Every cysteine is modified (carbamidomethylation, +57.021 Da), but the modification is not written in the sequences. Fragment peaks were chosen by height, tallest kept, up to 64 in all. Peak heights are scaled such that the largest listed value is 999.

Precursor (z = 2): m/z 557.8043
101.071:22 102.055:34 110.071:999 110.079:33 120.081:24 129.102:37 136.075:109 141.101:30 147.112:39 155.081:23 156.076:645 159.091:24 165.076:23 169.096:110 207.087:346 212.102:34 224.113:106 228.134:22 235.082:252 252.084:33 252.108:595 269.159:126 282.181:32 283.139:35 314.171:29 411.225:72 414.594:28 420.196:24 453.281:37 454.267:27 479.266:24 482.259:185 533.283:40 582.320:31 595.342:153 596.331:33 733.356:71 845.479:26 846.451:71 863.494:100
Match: HNPAIEALLH, 99%
Mods: none
Calculated monoisotopic mass: 1113.5931 Da
Precursor error: +0.9 ppm
Matched intensity: 82%
Protein: Extracellular serine/threonine protein kinase FAM20C (FAM20C, Q8IXL6)
Protein positions: 242-251
Species: Homo sapiens
Specificity: one end was not made by the enzyme
Order not shown by the fragments: H1-N2, P3-A4
Peaks accounted for:
101.071 22 unknown
102.055 34 E immonium
110.071 999 H immonium
110.079 33 unknown
120.081 24 unknown
129.102 37 unknown
136.075 109 unknown
141.101 30 int PA-28
147.112 39 unknown
155.081 23 unknown
156.076 645 y1
159.091 24 unknown
165.076 23 unknown
169.096 110 int PA
207.087 346 unknown
212.102 34 int NP
224.113 106 a2
228.134 22 unknown
235.082 252 b2-17
252.084 33 unknown
252.108 595 b2
269.159 126 y2
282.181 32 int PAI
283.139 35 int NPA
314.171 29 int AIE
411.225 72 int PAIE
414.594 28 unknown
420.196 24 b4
453.281 37 y4
454.267 27 unknown
479.266 24 unknown
482.259 185 int PAIEA
533.283 40 b5
582.320 31 y5
595.342 153 int PAIEAL
596.331 33 unknown
733.356 71 b7
845.479 26 y8-18
846.451 71 b8
863.494 100 y8

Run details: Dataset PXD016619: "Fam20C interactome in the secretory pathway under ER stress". Species of origin: Homo sapiens. Experimental condition: strain: HepG2; material: cells; genotype: FLAG-tagged Fam20C overexpression; extract: anti-FLAG immunoprecipitation, in-gel digest. Digested with trypsin. Instrument: Q Exactive; fragmentation: HCD.